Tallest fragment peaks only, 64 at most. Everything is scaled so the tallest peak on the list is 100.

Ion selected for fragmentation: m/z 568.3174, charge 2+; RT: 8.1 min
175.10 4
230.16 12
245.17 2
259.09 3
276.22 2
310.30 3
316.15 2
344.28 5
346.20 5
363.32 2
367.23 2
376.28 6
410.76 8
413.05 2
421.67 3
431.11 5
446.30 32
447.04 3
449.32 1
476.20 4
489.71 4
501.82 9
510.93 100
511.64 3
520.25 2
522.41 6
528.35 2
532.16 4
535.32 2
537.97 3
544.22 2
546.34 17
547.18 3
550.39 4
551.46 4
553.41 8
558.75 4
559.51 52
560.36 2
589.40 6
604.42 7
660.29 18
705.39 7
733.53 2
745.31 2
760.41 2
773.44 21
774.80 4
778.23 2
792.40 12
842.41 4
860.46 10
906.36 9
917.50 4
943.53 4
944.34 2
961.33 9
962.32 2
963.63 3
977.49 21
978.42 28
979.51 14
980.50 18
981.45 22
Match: (tmt)-NSTGALSTR
Match confidence: 0.99
Modifications: a TMT 6/10/11-plex tag on the N-terminus
Calculated monoisotopic mass: 1134.6196 Da
Share of listed intensity explained: 32%
Bonds covered: 8 of 8
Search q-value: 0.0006
Neutral mass: 1134.620 Da
Order not fixed by the main ion series: none
Peak assignments:
175.10 4 y1
230.16 12 ?
245.17 2 ?
259.09 3 y2-NH3
276.22 2 y2
310.30 3 ?
316.15 2 ?
344.28 5 b1
346.20 5 y3-NH3
363.32 2 ?
367.23 2 ?
376.28 6 ?
410.76 8 ?
413.05 2 ?
421.67 3 ?
431.11 5 b2
446.30 32 ?
447.04 3 ?
449.32 1 ?
476.20 4 y4
489.71 4 ?
501.82 9 ?
510.93 100 ?
511.64 3 ?
520.25 2 ?
522.41 6 ?
528.35 2 ?
532.16 4 b3
535.32 2 ?
537.97 3 ?
544.22 2 ?
546.34 17 ?
547.18 3 ?
550.39 4 ?
551.46 4 ?
553.41 8 ?
558.75 4 ?
559.51 52 p-H2O++
560.36 2 ?
589.40 6 b4
604.42 7 y6
660.29 18 b5
705.39 7 y7
733.53 2 ?
745.31 2 ?
760.41 2 ?
773.44 21 b6
774.80 4 ?
778.23 2 ?
792.40 12 y8
842.41 4 b7-H2O
860.46 10 b7
906.36 9 ?
917.50 4 ?
943.53 4 b8-H2O
944.34 2 b8-H2O 13C
961.33 9 b8
962.32 2 b8 13C
963.63 3 ?
977.49 21 ?
978.42 28 ?
979.51 14 ?
980.50 18 ?
981.45 22 ?

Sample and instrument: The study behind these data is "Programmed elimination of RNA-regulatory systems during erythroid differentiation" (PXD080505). The study covers Homo sapiens and Mus musculus. Sample conditions: material: sorted blood reticulocytes; method: TMT multiplexed, SPS-MS3 with FAIMS; fraction: BPRP fraction 10. The proteins underwent trypsin digestion. The experiment used CID for fragmentation. Fragment tolerance: 0.5 m/z.